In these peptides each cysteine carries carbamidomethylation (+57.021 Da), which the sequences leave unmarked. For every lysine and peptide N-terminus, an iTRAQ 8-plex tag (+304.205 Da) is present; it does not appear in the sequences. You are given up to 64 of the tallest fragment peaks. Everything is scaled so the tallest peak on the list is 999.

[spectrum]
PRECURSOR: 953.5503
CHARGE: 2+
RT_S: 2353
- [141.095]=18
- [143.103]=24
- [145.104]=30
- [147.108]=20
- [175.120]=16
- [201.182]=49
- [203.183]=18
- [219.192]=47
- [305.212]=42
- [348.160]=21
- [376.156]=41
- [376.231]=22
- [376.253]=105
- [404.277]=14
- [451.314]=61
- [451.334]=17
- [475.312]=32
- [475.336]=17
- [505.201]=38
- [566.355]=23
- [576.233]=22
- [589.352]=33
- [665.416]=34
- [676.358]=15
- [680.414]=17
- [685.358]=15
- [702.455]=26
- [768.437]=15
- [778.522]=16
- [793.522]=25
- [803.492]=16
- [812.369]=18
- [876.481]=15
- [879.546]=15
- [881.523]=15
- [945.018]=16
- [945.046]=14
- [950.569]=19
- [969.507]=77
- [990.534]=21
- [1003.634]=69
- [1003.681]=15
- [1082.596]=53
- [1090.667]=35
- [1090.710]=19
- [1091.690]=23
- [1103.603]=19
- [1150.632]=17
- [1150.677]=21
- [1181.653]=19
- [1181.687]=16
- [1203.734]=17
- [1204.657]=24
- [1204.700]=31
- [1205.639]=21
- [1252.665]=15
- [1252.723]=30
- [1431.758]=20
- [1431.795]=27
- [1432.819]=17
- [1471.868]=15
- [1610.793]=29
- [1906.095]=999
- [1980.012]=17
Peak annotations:
175.120: y1 +R
676.358: y6
876.481: y8 +SI
990.534: y9 +N
1103.603: y10 +I
1204.657: y11 +T
1431.795: y13 +NI
376.253: b1 +A
475.312: b2 +V
589.352: b3 +N
702.455: b4 +I
803.492: b5 +T
945.046: precursor-NH3++
1906.095: precursor
305.212: tag ion
Ranked matches:
#1 AVNITINSIGTELTR | high, 90%
Formula: C75[13C]7H144N23[15N]O27; Bonds covered: 9 of 14; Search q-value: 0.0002; Source protein: V-type proton ATPase subunit (Ahy_A04g017692, A0A444ZQB2)

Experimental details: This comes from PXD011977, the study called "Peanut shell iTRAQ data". Derived from Arachis hypogaea. Experimental condition: run type: fraction series; material: shell; extract: high-pH reversed-phase peptide fraction; itraq channels: mixed treatment conditions. Proteolysis was carried out with trypsin. Tandem mass spectra were obtained on TripleTOF 5600.